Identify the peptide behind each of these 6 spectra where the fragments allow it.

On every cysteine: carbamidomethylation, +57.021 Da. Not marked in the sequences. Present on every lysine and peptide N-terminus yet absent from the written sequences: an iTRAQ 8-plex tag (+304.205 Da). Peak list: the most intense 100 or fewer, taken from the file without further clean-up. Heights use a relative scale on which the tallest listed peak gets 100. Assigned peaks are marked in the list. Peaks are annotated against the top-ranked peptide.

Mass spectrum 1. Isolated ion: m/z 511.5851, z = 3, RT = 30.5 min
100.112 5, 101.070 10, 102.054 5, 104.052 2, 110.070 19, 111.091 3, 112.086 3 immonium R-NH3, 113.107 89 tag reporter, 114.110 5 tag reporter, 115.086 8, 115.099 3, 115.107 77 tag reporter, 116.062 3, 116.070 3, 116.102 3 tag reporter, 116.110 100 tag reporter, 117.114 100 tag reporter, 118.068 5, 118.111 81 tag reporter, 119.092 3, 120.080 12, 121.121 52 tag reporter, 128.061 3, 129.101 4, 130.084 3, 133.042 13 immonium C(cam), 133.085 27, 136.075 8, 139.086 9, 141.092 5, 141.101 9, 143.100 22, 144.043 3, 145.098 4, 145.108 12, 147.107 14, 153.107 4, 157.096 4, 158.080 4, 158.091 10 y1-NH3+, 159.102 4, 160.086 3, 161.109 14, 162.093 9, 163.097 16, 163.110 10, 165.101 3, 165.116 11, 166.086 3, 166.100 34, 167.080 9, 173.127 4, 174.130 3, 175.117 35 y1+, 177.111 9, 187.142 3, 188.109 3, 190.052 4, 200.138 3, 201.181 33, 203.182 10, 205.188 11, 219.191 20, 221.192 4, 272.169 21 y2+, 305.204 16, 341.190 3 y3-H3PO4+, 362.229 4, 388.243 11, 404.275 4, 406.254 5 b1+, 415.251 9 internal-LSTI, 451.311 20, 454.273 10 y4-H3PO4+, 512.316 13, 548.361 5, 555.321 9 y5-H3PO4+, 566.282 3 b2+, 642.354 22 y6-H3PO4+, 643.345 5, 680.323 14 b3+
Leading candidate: TCNLSTIS[Phospho]PR
Confidence: near certain
From protein: MIP05958p (Skadu, C0P8M9)

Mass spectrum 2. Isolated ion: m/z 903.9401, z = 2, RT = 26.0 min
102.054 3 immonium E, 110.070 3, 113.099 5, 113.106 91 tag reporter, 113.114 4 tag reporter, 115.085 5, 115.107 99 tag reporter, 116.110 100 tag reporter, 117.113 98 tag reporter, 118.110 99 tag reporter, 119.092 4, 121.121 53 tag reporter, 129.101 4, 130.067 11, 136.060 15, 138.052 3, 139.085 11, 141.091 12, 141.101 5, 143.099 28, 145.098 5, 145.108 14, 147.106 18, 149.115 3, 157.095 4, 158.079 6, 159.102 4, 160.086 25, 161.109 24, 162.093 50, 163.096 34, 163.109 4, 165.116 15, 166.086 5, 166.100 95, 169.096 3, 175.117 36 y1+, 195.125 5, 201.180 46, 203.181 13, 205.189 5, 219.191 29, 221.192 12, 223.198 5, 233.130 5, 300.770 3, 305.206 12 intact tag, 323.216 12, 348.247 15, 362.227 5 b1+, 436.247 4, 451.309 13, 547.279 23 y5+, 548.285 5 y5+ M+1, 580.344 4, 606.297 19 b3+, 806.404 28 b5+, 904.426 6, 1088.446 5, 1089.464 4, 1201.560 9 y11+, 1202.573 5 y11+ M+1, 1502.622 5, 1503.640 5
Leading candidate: GEDLSPNQDGSIDR
Confidence: very likely
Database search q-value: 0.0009
From protein: FK506-binding protein 59 (Fkbp59, Q9VL78)

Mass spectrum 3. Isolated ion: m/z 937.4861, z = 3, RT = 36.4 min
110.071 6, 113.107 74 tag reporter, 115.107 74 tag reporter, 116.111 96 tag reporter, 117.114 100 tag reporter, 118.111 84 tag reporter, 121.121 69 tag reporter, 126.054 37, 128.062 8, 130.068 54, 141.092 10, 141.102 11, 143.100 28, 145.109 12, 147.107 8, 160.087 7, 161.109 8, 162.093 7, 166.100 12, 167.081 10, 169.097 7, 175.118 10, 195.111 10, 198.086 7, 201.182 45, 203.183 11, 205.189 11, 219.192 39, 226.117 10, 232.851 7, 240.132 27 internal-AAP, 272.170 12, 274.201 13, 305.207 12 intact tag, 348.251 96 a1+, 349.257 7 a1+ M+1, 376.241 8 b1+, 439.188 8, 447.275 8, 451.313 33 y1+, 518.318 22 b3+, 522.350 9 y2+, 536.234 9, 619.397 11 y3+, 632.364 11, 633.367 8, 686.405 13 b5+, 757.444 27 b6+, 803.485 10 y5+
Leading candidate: AAAPAAVAS[Phospho]PAAAATSADASPSPAK
Confidence: likely
Other contenders: AAAPAAVASPAAAATSADAS[Phospho]PSPAK (long shot)

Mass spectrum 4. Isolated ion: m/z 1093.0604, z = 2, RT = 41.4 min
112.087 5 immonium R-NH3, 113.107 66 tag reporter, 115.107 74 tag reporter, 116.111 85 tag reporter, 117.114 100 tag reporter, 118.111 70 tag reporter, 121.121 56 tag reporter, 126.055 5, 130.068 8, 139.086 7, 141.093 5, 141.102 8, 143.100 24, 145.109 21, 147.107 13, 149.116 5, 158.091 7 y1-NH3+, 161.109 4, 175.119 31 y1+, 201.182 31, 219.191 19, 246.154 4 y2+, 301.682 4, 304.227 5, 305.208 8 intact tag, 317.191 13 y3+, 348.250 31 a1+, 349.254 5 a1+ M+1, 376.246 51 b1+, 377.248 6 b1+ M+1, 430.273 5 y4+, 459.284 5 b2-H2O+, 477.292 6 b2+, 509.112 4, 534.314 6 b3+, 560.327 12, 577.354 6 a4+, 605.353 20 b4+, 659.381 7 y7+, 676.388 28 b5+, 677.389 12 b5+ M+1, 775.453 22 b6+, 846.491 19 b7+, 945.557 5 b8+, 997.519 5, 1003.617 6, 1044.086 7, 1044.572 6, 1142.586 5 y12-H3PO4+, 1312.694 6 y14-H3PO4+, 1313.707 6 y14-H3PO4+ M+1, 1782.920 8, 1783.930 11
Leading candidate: ATGAAVAVQQSAS[Phospho]SAAIAAR
Confidence: toss-up
Other contenders: ATGAAVAVQQS[Phospho]ASSAAIAAR (toss-up)
From protein: AT24577p1 (CG31952-RA, H1UUR2)

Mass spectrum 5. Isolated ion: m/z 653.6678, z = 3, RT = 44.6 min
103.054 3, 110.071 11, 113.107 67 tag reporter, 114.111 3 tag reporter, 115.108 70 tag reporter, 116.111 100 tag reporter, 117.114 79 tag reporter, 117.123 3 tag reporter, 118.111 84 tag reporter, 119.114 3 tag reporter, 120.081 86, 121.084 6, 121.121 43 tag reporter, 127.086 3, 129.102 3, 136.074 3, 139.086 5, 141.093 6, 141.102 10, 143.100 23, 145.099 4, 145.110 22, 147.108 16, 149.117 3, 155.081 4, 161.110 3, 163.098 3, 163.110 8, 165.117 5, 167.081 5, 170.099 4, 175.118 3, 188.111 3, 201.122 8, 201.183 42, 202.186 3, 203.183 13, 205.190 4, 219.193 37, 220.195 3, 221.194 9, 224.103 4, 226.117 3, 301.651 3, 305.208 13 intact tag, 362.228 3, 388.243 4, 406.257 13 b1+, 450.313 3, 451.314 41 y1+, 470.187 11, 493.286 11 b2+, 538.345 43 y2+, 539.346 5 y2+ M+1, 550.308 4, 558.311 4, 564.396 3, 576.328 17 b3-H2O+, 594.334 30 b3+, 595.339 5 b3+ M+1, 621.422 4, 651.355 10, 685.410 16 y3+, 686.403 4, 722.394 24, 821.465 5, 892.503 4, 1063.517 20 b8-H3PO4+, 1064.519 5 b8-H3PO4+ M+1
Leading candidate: TSTPS[Phospho]STDLFSK
Confidence: toss-up
Other contenders: TSTPSS[Phospho]TDLFSK (long shot); TSTPSST[Phospho]DLFSK (long shot)
From protein: TBC1 domain family member 23 (TBC1D23, Q9VPW9)

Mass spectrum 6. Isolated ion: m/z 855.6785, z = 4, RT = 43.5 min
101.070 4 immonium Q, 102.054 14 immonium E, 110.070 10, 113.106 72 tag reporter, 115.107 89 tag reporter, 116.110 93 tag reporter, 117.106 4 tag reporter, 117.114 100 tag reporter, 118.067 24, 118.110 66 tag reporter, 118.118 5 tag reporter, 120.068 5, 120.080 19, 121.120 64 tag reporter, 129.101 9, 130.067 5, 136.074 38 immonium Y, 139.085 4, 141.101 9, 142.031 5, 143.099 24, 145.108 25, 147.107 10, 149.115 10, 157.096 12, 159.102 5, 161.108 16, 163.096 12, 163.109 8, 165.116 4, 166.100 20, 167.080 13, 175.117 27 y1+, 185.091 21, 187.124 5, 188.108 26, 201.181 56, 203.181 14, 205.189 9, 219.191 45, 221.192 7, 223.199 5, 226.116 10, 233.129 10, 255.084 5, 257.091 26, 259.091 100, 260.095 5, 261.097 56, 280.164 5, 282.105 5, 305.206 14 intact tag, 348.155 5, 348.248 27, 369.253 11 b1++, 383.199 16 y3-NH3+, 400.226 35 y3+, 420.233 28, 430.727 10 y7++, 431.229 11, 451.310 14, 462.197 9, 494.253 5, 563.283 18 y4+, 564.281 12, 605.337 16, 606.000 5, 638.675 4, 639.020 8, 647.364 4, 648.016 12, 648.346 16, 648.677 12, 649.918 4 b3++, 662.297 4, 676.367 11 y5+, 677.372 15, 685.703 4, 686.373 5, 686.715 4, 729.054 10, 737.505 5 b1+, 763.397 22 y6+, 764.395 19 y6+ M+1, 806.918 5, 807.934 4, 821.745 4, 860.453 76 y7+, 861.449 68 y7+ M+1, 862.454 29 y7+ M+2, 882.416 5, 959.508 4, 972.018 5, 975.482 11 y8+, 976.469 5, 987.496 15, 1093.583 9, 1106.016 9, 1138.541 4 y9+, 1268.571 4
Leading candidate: KKESNS[Phospho]EDELEYDPSLYPQR
Confidence: toss-up
Other contenders: KKES[Phospho]NSEDELEYDPSLYPQR (toss-up)

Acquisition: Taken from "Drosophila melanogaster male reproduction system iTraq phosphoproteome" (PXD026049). Species of origin: Drosophila melanogaster. Conditions of this sample: material: male reproductive system (testis, accessory gland, ejaculatory duct, ejaculatory bulb); extract: TiO2 phosphopeptide enrichment; mixed conditions: Wolbachia wMel-infected and uninfected males, 3 replicates each. The peptides come from proteins digested with trypsin. Instrument and fragmentation method: Q Exactive HF, HCD.